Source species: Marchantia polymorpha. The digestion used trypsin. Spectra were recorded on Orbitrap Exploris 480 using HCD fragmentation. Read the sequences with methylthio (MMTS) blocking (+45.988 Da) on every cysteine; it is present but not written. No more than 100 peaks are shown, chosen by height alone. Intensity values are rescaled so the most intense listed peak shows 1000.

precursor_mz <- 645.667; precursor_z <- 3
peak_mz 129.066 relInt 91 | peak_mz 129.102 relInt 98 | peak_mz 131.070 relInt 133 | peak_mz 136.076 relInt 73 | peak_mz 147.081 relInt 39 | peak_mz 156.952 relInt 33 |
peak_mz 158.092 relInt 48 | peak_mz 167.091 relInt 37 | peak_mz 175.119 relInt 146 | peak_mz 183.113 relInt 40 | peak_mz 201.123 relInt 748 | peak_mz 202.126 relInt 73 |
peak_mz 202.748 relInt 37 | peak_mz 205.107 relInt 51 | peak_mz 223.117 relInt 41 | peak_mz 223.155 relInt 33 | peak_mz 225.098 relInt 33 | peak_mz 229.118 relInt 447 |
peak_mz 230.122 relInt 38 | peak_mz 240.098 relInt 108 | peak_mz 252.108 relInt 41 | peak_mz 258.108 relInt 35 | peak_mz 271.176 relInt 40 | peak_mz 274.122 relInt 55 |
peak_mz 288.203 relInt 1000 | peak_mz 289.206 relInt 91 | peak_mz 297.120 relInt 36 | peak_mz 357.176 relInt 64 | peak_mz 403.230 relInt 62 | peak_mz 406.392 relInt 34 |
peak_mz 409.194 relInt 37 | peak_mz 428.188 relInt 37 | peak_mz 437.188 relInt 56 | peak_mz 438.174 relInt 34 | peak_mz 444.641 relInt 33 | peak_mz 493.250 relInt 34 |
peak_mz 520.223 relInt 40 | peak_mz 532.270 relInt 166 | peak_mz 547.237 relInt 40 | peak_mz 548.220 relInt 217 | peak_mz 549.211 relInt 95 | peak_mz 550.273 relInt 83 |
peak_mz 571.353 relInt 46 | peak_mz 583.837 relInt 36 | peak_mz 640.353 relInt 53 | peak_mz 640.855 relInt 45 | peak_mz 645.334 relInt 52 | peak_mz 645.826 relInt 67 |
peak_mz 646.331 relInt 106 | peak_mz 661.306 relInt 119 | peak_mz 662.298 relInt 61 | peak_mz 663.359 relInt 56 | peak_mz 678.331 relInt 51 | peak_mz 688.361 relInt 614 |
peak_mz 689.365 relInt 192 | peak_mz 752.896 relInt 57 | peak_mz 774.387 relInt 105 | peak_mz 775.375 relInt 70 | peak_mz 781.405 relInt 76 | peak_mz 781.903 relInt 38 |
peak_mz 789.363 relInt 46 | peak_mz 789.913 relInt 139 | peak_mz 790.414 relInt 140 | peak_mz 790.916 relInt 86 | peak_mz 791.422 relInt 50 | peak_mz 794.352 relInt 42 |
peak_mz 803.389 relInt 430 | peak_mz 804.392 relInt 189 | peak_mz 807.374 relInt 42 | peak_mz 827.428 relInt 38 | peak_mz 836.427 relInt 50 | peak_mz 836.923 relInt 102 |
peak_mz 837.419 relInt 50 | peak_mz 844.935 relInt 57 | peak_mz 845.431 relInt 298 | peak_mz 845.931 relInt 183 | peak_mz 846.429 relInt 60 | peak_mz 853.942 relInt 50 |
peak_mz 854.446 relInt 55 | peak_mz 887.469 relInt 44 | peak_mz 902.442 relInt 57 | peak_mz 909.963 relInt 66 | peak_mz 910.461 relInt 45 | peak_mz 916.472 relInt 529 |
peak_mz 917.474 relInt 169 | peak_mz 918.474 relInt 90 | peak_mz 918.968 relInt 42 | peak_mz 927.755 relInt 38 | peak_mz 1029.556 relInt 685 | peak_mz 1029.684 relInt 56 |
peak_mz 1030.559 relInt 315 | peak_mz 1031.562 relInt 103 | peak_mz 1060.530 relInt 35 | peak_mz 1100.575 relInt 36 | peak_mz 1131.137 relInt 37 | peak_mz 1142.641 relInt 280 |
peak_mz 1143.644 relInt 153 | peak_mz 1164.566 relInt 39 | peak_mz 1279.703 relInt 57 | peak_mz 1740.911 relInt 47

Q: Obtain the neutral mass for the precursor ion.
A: 1933.979 Da. Working: subtract the proton mass 1.00728 from the m/z, then multiply by 3.

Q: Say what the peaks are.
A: {"129.07": "internal GA", "158.09": "y1-17", "175.12": "y1", "201.12": "a2", "202.13": "a2 13C", "229.12": "b2", "230.12": "b2 13C", "240.10": "internal EQ-18", "252.11": "internal NH", "258.11": "internal EQ", "271.18": "y2-17", "288.20": "y2", "289.21": "y2 13C", "357.18": "b3", "403.23": "y3", "532.27": "y4", "640.35": "y11^2+", "640.86": "y11^2+ 13C", "688.36": "y6", "689.37": "y6 13C", "752.90": "y14-17^2+", "781.41": "y15-17^2+", "781.90": "y15-17^2+ 13C", "789.91": "y15^2+", "790.41": "y15^2+ 13C", "790.92": "y15^2+ 13C2", "791.42": "y15^2+ 13C3", "803.39": "y7", "804.39": "y7 13C", "844.94": "y16-18^2+", "845.43": "y16-17^2+", "845.93": "y16-17^2+ 13C", "846.43": "y16-17^2+ 13C2", "853.94": "y16^2+", "854.45": "y16^2+ 13C", "916.47": "y8", "917.47": "y8 13C", "918.47": "y8 13C2", "1029.56": "y9", "1030.56": "y9 13C", "1031.56": "y9 13C2", "1142.64": "y10", "1143.64": "y10 13C", "1279.70": "y11"}

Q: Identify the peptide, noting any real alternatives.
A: VEQGGANHILLDGVEDLR 0.99

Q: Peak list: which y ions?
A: y1, y2, y3, y4, y6, y7, y8, y9, y10, y11, y15 and y16.